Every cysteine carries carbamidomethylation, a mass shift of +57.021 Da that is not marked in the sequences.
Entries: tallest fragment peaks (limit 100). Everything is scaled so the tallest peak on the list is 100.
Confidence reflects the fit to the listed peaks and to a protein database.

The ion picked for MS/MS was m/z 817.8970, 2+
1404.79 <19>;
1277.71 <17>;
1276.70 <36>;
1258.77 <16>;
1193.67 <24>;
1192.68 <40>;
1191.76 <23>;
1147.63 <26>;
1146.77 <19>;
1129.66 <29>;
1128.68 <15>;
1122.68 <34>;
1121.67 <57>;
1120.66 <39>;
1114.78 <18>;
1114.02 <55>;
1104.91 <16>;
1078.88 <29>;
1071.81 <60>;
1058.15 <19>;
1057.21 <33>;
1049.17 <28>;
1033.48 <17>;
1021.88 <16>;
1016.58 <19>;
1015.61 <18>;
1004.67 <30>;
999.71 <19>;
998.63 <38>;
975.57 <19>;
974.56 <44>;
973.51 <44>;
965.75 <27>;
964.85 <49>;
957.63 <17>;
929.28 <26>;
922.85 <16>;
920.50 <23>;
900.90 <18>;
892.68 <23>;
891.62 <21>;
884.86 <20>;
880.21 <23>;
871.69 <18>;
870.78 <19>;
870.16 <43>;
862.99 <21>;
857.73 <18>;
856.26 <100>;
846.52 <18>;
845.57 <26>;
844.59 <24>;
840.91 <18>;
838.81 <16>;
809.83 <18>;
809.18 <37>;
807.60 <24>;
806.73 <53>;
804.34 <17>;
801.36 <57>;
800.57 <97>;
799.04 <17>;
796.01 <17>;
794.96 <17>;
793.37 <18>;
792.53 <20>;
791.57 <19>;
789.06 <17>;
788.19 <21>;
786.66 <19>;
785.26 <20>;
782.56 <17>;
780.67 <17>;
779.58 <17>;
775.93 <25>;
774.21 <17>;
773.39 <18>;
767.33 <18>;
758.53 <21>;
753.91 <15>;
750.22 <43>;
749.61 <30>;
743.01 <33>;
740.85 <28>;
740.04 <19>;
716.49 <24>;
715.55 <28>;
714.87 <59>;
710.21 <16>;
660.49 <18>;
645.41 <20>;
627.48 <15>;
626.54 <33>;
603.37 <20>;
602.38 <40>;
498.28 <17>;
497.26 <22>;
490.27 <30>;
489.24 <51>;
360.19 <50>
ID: ESVQAFEELLEGAGR
Confidence: secure, 99%
Close rivals: none
Mods: none | Formula: C70H111N19O26 | Monoisotopic mass: 1633.7948 Da | Error: -9.4 ppm | Share of listed intensity explained: 17% | Bond coverage: 9 of 14 | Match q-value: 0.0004 | Neutral mass: 1633.779 Da | Residues whose order the peaks leave open: E1-V3, G12-R15
Explained peaks: 360.19 -> y4+, 489.24 -> y5+, 497.26 -> b5-H2O+, 602.38 -> y6+, 603.37 -> y6+ M+1, 660.49 -> y12++, 715.55 -> y7+, 773.39 -> b7-H2O+, 809.18 -> precursor-H2O++, 844.59 -> y8+, 920.50 -> b8+, 973.51 -> y9+, 1033.48 -> b9+, 1120.66 -> y10+, 1191.76 -> y11+

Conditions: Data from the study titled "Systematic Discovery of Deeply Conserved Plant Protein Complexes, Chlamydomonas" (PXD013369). The sample originates from Chlamydomonas reinhardtii. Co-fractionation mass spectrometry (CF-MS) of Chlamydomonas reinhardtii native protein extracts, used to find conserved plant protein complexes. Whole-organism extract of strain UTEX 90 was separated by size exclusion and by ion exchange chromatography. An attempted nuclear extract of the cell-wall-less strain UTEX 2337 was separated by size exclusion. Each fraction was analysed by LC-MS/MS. Sample conditions: run type: fraction series; strain: UTEX 2337 (cell wall-less); material: whole cells; extract: nuclear extract (CelLytic PN kit); method: size exclusion fractionation (BioSep-SEC-s4000), Orbitrap Fusion; fraction: 34. Protease for the digest: trypsin. MS2 resolution: low (0.5 m/z tolerance).